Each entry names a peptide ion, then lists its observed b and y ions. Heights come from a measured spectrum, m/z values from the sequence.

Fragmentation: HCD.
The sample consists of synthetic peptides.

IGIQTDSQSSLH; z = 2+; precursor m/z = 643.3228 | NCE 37
1172.5542  1500 (y11+),
1115.5327  200 (y10+),
1002.4487  1000 (y9+),
874.3901  6099 (y8+),
773.3424  3000 (y7+),
658.3155  3899 (y6+),
571.2834  700 (y5+),
501.7280  200 (y9++),
443.2249  4199 (y4+),
412.2554  500 (b4+),
356.1928  2100 (y3+),
284.1969  1100 (b3+),
269.1608  2400 (y2+),
171.1128  3101 (b2+),
156.0768  10000 (y1+)

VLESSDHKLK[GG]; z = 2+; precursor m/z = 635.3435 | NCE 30
1170.6113  1000 (y9+),
1057.5272  10000 (y8+),
1009.5313  2000 (b9+),
928.4847  7100 (y7+),
896.4472  1600 (b8+),
841.4526  2800 (y6+),
768.3522  900 (b7+),
754.4206  1600 (y5+),
639.3937  3799 (y4+),
631.2933  600 (b6+),
585.8093  9102 (y9++),
529.2673  7700 (y8++),
502.3347  2200 (y3+),
464.7460  3899 (y7++),
421.2299  700 (y6++),
374.2398  1801 (y2+),
342.2024  1700 (b3+),
261.1557  5000 (y1+),
213.1598  7100 (b2+)

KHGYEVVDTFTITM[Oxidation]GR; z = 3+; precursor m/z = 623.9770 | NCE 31
1277.6161  200 (b11+),
1176.5684  600 (b10+),
1057.4983  1200 (y9+),
1029.5000  2800 (b9+),
942.4713  900 (y8+),
928.4523  2100 (b8+),
841.4236  2200 (y7+),
813.4254  2100 (b7+),
714.3569  3701 (b6+),
694.3552  10000 (y6+),
639.3117  500 (b11++),
615.2885  1500 (b5+),
593.3076  5898 (y5+),
588.7878  200 (b10++),
515.2536  1200 (b9++),
486.2459  200 (b4+),
480.2235  8999 (y4+),
464.7298  1400 (b8++),
421.2155  100 (y7++),
407.2163  900 (b7++),
379.1758  1600 (y3+),
357.6821  1100 (b6++),
347.6812  100 (y6++),
323.1826  100 (b3+),
308.1479  100 (b5++),
297.1574  200 (y5++),
266.1612  1000 (b2+),
240.6154  200 (y4++),
232.1404  800 (y2+),
175.1190  200 (y1+)

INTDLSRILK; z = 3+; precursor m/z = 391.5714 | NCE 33
945.5728  1200 (y8+),
913.5101  1100 (b8+),
844.5251  10000 (y7+),
800.4261  1500 (b7+),
729.4981  8999 (y6+),
616.4141  9902 (y5+),
530.3115  2800 (y9++),
529.3820  1600 (y4+),
473.2900  5498 (y8++),
457.2587  100 (b8++),
422.7662  2700 (y7++),
400.7167  200 (b7++),
373.2809  700 (y3+),
365.2527  5200 (y6++),
329.1819  100 (b3+),
308.7107  800 (y5++),
260.1969  3301 (y2+),
228.1343  2300 (b2+),
147.1128  8599 (y1+)

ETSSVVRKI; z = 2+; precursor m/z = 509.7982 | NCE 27
889.5466  400 (y8+),
887.4945  800 (b8+),
788.4988  10000 (y7+),
759.3995  500 (b7+),
701.4669  4399 (y6+),
614.4348  3601 (y5+),
515.3664  7700 (y4+),
504.2300  300 (b5+),
445.2769  4900 (y8++),
444.2509  3701 (b8++),
416.2980  2600 (y3+),
405.1616  300 (b4+),
394.7531  5801 (y7++),
351.2371  1200 (y6++),
318.1296  400 (b3+),
307.7210  300 (y5++),
260.1969  900 (y2+),
231.0975  3000 (b2+),
132.1019  500 (y1+)

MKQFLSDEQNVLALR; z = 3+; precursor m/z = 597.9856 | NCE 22
1221.5569  300 (b10+),
1107.5139  200 (b9+),
979.4553  300 (b8+),
850.4128  300 (b7+),
830.9545  200 (y14++),
813.4941  400 (y7+),
766.9070  100 (y13++),
735.3858  400 (b6+),
717.3583  200 (b12++),
702.8777  100 (y12++),
685.4355  2200 (y6+),
660.8163  1899 (b11++),
648.3538  1500 (b5+),
629.3435  500 (y11++),
611.2820  2000 (b10++),
572.8015  1100 (y10++),
571.3926  2000 (y5+),
554.2606  1100 (b9++),
535.2697  600 (b4+),
529.2855  200 (y9++),
490.2313  600 (b8++),
472.3242  10000 (y4+),
471.7720  300 (y8++),
425.7100  400 (b7++),
407.2507  500 (y7++),
388.2013  400 (b3+),
359.2401  3401 (y3+),
343.2214  300 (y6++),
288.2030  900 (y2+),
286.2000  300 (y5++),
260.1427  700 (b2+),
236.6657  300 (y4++),
175.1190  700 (y1+)

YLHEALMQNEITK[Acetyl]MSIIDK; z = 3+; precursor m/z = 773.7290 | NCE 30
1342.6460  400 (b11+),
1333.7031  400 (y11+),
1229.5619  3000 (b10+),
1219.6603  500 (y10+),
1100.5193  1300 (b9+),
1090.6177  3601 (y9+),
986.4764  2700 (b8+),
977.5336  10000 (y8+),
876.4859  3401 (y7+),
858.4178  3301 (b7+),
727.3774  4800 (b6+),
722.3505  400 (b12++),
706.3804  4800 (y6+),
615.2846  3201 (b10++),
614.2933  2500 (b5+),
575.3399  3401 (y5+),
550.7633  1200 (b9++),
545.8124  300 (y9++),
543.2562  1500 (b4+),
493.7419  400 (b8++),
489.2704  1600 (y8++),
488.3079  1400 (y4+),
438.7466  600 (y7++),
414.2136  500 (b3+),
375.2238  2700 (y3+),
262.1397  3601 (y2+),
147.1128  2200 (y1+)